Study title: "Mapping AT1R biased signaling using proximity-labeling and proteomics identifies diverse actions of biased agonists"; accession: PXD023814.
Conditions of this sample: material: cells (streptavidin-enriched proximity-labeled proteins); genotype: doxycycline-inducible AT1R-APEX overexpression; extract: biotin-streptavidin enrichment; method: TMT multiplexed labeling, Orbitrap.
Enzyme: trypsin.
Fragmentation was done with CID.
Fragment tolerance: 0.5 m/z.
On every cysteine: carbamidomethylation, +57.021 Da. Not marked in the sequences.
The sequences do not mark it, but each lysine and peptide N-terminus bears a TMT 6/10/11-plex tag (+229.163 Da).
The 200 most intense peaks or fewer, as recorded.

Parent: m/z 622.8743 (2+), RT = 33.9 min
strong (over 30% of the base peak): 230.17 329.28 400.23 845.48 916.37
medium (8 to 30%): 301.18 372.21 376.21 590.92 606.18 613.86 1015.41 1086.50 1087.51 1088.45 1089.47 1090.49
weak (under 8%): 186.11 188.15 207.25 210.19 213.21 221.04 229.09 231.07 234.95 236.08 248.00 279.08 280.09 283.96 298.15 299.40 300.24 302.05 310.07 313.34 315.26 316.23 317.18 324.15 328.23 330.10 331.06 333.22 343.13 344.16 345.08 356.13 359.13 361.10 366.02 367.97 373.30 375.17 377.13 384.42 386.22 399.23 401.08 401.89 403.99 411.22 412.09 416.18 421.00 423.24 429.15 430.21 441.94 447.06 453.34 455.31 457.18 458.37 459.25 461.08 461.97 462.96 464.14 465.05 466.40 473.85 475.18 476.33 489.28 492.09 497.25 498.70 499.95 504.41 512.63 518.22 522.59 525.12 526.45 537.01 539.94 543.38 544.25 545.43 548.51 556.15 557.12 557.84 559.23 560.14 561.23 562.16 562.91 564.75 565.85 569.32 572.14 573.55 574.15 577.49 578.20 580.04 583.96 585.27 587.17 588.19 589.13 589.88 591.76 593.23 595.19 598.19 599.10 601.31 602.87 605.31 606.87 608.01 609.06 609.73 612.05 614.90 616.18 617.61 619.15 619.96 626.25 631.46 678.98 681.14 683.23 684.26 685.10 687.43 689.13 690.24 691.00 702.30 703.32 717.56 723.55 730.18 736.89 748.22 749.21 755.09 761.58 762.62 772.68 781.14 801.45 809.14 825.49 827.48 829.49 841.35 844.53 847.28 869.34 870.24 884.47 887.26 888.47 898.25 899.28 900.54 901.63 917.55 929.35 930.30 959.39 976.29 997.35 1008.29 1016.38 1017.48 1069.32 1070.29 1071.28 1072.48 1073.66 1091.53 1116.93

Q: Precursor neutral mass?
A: That works out to 1243.734 Da: (m/z − 1.00728) × 2.

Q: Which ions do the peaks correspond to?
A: y1 +K (376.21); y2 +W (562.16); y3 +G (619.15); y4 +E (748.22); y5 +P (845.48); y6 +A (916.37); b1 +V (329.28); b2 +A (400.23); b5 +PEG (683.23); b6 +W (869.34); y3-H2O (601.31); y5-H2O (827.48); a1 (301.18); a2 (372.21); a6 (841.35); precursor-H2O^2 (613.86); y1+i (377.13); b2+i (401.08); y3+i (619.96); b5+i (684.26); y4+i (749.21); b6+i (870.24); y6+i (917.55)

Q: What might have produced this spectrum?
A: VAPEGWK
Chance of being right: 99%

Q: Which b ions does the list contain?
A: b1, b2, b5 and b6.

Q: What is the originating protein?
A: Tyrosine-protein phosphatase non-receptor type 13 (PTPN13, Q12923), residues 635 to 641.

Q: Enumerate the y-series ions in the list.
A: y1, y2, y3, y4, y5 and y6.